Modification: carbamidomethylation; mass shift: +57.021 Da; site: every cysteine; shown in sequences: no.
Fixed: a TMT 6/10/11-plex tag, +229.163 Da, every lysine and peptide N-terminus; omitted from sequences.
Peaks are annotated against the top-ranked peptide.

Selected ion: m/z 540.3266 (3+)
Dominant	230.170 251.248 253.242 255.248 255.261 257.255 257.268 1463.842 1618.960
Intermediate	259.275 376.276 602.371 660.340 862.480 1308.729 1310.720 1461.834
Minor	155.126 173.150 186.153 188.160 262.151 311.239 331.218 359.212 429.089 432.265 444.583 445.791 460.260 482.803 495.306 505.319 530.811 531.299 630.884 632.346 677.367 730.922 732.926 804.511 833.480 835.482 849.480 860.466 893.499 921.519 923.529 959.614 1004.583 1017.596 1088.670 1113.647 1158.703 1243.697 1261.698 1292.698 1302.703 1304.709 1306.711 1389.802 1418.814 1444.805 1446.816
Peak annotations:
mz,ion
376.276,y1 +K
505.319,y2 +E
602.371,y3 +P
1088.670,y5 +EK
630.884,y7^2+ +TA
359.212,b1 +E
460.260,b2 +T
531.299,b3 +A
660.340,b4 +E
1017.596,b5 +K
1243.697,b7 +PE
331.218,a1
432.265,a2
632.346,a4
1618.960,precursor
230.170,tag ion
Assignment: ETAEKPEK
Confidence: probable
Chemical formula: C63[13C]12H126N13[15N]3O22 | Theoretical neutral mass: 1617.9546 Da | Share of listed intensity explained: 23% | Backbone bonds with an ion: 7 of 7 | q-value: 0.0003 | From protein: Glucosidase 2 subunit beta (A0A3Q2E7R0) | Residues: 186-193 | Neutral mass: 1617.958 Da | Residues whose order the peaks leave open: none

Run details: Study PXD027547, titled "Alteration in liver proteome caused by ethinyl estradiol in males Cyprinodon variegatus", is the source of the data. The sample is from Cyprinodon variegatus. Liver proteins extracted in urea/thiourea/CHAPS by sonication, acetone precipitated, trypsin digested, TMT10-plex labelled, pooled, high-pH reversed-phase fractionated into 8 fractions; nanoLC (EASY-nLC) ESI-MS/MS on LTQ Orbitrap Elite. Conditions of this sample: run type: fraction series; material: liver; sex: male; TMT mix: 5 ethinyl estradiol 100 ng/L pools and 5 solvent control (DMSO) pools; time: 7 days exposure. The protease here was trypsin. Measurements were performed with LTQ Orbitrap Elite as the instrument.